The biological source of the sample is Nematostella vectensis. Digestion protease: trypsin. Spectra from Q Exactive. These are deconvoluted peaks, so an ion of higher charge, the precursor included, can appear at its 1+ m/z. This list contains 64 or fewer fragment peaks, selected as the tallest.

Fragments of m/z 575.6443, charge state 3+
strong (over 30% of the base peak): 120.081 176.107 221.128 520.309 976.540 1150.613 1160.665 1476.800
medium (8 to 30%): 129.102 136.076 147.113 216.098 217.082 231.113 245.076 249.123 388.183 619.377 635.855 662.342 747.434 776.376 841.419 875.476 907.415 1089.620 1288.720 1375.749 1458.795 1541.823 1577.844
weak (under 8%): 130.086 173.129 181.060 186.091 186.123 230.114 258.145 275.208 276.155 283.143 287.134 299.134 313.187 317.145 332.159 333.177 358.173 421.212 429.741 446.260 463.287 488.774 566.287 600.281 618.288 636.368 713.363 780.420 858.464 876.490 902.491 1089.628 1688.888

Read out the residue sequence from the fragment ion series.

The neutral mass calculated from the precursor m/z 575.6443 and charge 3+ is 1723.911 Da.

y-ion series, C-terminus onward, starting at 19.018 (water plus a proton):
y1 147.113: +128.095 = K
y2 275.208: +128.095 = K
y4 463.287: +188.079 = a gap consistent with G + M, or S + T
y5 520.309: +57.022 = G
y6 619.377: +99.068 = V
y7 747.434: +128.057 = Q
y9 976.540: +229.106 = a gap consistent with Q + T
y10 1089.628: +113.088 = L/I
y11 1160.665: +71.037 = A
y12 1288.720: +128.055 = Q
y13 1375.749: +87.029 = S
y14 1476.800: +101.051 = T
y15 1577.844: +101.044 = T
What is left from the last y ion to MH+: 147.07 = F

The steps fix FTTSQAL<gap 229.106>QVG<gap 188.079>KK, where a mass stands for residues that they leave open. L is written for L/I.

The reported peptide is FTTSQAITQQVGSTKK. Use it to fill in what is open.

TQ weighs 229.106, for the gap of 229.106.
ST weighs 188.080, for the gap of 188.079.
Its calculated mass is 1723.910 Da, and the precursor gives 1723.911.

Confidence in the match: 0.99
Matched peaks: 120.081 Imm-F, 129.102 y1-H2O, 130.086 y1-NH3, 147.113 y1, 216.098 int. SQ, 221.128 a2, 230.114 int. TQ, 231.113 b2-H2O, 249.123 b2, 275.208 y2, 287.134 int. SQA, 299.134 int. TSQ-H2O, 313.187 int. QAI, 317.145 int. TSQ, 332.159 b3-H2O, 358.173 int. TQQ, 388.183 int. TSQA, 429.741 y8-NH3(2+), 446.260 y4-NH3, 463.287 y4, 488.774 y9(2+), 520.309 y5, 618.288 b6-H2O, 619.377 y6, 635.855 y12-H2O(2+), 747.434 y7, 780.420 y15-H2O(2+), 858.464 y8-NH3, 976.540 y9, 1089.628 y10, 1160.665 y11, 1288.720 y12, 1375.749 y13, 1458.795 y14-H2O, 1476.800 y14, 1577.844 y15